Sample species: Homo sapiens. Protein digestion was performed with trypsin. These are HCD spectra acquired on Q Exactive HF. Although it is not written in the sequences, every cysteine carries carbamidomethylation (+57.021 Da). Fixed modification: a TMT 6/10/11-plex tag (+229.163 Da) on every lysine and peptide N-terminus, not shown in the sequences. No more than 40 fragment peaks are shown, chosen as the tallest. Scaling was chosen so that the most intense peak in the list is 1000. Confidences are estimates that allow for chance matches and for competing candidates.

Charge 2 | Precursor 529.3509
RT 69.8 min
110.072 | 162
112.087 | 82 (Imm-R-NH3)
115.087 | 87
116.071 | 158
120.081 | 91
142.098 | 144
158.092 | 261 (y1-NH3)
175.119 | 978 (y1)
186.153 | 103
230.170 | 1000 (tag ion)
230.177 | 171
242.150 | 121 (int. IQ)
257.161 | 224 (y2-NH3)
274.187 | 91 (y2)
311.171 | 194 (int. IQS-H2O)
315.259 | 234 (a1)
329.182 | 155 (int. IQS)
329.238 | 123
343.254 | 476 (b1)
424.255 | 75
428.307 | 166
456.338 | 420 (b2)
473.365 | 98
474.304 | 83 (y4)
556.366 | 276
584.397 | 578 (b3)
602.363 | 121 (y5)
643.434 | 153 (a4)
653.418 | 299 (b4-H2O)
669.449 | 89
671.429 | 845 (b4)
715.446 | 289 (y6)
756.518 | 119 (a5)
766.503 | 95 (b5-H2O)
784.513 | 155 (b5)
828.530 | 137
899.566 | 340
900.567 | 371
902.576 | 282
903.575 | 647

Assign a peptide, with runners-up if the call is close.
LIQSIVR (confident)

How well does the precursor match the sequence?
Theory gives m/z 529.3502; the error is then +1.3 ppm.

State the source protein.
Paired amphipathic helix protein Sin3a (SIN3A, Q96ST3), residues 1000 to 1006.

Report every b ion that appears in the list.
b1, b2, b3, b4 and b5.

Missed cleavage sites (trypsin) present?
Count: 0.